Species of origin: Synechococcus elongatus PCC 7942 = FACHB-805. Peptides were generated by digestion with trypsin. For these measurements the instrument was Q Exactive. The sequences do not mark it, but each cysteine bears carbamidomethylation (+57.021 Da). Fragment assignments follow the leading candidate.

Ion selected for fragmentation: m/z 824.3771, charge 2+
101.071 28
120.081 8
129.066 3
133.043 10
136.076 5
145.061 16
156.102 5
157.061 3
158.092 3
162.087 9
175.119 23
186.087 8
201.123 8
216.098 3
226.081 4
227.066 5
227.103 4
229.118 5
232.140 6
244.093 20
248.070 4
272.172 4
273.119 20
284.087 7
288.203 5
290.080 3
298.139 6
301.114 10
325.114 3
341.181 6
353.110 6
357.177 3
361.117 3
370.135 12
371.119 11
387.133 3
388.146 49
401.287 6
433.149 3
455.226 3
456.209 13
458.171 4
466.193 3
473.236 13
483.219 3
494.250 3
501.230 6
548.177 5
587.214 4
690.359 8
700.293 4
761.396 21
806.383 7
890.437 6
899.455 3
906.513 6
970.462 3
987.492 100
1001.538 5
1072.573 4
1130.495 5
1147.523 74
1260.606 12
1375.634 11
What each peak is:
y8: 987.492
y9: 1147.523
b4: 388.146
Imm-Q: 101.071
y1: 175.119
y6: 761.396
QD internal: 244.093
b3: 273.119
b2: 145.061
a5: 473.236
y10: 1260.606
b4-18: 370.135
y11: 1375.634
b4-17: 371.119
GQD internal: 301.114
Imm-C(cam): 133.043
y5: 690.359
DI-28 internal: 201.123
GQ internal: 186.087
b5: 501.230
y7: 890.437
y3: 401.287
PEA internal: 298.139
y2: 288.203
y9-17: 1130.495
DI internal: 229.118
PEACE internal: 587.214
CPEA internal: 458.171
PE internal: 227.103
PEACEI internal: 700.293
b5-18: 483.219
y8^2+: 494.250
y8-17: 970.462
QDI internal: 357.177
CPE internal: 387.133
y1-17: 158.092
QD-28 internal: 216.098
CE internal: 290.080
EAC internal: 361.117
Potential peptides: {"SGQDICPEACEILR": 0.99}
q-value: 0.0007; Taxon: Synechococcus elongatus; Termini: one end was not made by the enzyme; Order taken from the database: S1-G2, C10-E11